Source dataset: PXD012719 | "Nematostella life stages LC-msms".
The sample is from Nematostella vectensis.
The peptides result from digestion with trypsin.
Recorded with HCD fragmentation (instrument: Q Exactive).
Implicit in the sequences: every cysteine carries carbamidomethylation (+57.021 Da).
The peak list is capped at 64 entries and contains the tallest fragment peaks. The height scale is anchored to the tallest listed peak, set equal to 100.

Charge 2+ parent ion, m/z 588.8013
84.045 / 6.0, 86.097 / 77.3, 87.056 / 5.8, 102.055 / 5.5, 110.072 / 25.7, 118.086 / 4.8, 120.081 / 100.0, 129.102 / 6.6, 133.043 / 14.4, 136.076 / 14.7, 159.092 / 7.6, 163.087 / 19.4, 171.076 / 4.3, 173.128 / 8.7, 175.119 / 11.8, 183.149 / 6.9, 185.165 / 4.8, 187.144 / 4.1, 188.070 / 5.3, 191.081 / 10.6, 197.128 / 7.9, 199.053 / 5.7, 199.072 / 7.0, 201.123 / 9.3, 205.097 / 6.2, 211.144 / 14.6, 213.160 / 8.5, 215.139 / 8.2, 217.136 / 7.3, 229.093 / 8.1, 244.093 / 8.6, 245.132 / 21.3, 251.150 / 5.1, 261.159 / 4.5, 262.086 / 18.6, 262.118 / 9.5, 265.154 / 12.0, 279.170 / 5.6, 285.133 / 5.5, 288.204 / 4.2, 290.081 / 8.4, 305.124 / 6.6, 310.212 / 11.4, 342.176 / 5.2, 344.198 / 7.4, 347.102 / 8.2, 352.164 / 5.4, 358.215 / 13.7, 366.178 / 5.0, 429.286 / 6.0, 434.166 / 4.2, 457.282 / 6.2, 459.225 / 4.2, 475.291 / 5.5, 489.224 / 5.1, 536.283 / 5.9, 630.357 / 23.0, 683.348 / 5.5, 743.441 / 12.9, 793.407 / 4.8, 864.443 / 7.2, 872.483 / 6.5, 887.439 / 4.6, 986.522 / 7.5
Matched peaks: y1 = 175.12; y2 = 288.20; y5 = 630.36; y6 = 743.44; y7 = 872.48; y8 = 986.52; b1 = 191.08; b2 = 305.12; b3 = 434.17; a1 = 163.09; int. VI-CO = 185.17; int. VI = 213.16; int. NE = 244.09; immonium E-H2O = 84.05; immonium L/I = 86.10; immonium N = 87.06; immonium E = 102.06; immonium F = 120.08
Sequence: [Carbamyl]-FNEINEVIR [high, 85%]
Mass error: -4.6 ppm | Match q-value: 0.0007 | Species: Nematostella vectensis | Precursor neutral mass: 1175.588 Da | Order taken from the database: N5-V7